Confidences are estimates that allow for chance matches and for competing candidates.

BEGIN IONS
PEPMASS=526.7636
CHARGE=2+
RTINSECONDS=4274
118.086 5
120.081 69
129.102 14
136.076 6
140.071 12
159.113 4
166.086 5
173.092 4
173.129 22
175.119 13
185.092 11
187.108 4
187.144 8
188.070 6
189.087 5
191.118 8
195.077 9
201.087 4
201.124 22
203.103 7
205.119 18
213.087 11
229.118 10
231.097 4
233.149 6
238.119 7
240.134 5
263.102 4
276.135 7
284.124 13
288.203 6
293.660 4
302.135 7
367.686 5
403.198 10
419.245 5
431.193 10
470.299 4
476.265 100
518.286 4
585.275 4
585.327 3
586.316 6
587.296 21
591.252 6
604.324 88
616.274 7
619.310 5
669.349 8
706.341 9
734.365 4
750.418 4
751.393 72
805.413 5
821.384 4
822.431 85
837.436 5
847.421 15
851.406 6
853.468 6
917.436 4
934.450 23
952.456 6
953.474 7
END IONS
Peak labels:
120.081,F immonium
173.092,int(TA)
175.119,y1
203.103,a2
213.087,b2-H2O
231.097,b2
276.135,int(FQ)
284.124,b3-H2O
288.203,y2
302.135,b3
367.686,y6-NH3++
419.245,y3
431.193,b4-H2O
476.265,y4
587.296,y5-NH3
604.324,y5
616.274,b6-H2O
734.365,y6-NH3
751.393,y6
822.431,y7
First choice: ETAFQGMLR (confidence 0.99)
Modified residues: none
Calculated monoisotopic mass: 1051.5121 Da
Matched intensity: 61%
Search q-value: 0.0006
Protein's organism: Homo sapiens
Observed mass: 1051.513 Da
Residues the ladder does not order: E1-T2

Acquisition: Taxonomy: Homo sapiens. Experimental condition: material: primary tumor tissue (colon); clinical group: colorectal adenocarcinoma; extract: HLA class I peptides (W6/32 immunoprecipitation). The analysis was done without digesting the sample with a protease. MS instrument: Orbitrap Ascend.